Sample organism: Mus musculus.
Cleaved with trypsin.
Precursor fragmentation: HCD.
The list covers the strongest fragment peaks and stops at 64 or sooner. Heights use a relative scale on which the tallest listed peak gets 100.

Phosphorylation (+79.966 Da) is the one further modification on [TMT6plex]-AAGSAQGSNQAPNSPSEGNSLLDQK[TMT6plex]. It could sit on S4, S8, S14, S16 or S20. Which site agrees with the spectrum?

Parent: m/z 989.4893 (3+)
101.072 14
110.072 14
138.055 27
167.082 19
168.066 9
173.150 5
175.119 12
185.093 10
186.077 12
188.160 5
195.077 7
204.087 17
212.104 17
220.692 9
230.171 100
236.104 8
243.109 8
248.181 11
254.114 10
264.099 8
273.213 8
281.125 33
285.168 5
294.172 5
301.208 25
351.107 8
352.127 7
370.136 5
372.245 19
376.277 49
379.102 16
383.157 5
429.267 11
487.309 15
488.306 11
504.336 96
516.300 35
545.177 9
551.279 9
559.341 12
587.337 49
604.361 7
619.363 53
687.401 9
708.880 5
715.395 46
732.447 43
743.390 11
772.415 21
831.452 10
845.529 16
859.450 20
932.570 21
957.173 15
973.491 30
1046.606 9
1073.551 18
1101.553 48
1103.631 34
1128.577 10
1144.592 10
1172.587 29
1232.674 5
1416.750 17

S14 is the modified position, so the peptide reads [TMT6plex]-AAGSAQGSNQAPNS[Phospho]PSEGNSLLDQK[TMT6plex]. What is seen for y11++ at 708.880 and y11 at 1416.750 fits S14 and does not fit S16. b9 at 973.491, b10 at 1101.553 and b11 at 1172.587 can be matched with the modification on S14, but not with it on S8. Fits S14, not S20: y6 at 932.570, y8 at 1103.631 and y11 at 1416.750.

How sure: 99%
Assigned peaks:
376.28: y1
504.34: y2
619.36: y3
732.45: y4
845.53: y5
932.57: y6
1046.61: y7
1103.63: y8
1232.67: y9
1416.75: y11
708.88: y11++
301.21: b1
372.25: b2
429.27: b3
516.30: b4
587.34: b5
715.40: b6
772.42: b7
859.45: b8
973.49: b9
1101.55: b10
1172.59: b11
487.31: y2-NH3
743.39: y12-H3PO4++
273.21: a1
488.31: a4
559.34: a5
687.40: a6
831.45: a8
1073.55: a10
1144.59: a11
167.08: internal PS-H2O
185.09: internal PS
212.10: internal PN
243.11: internal NQ
379.10: internal PNS[Phospho]
101.07: immonium Q
230.17: intact tag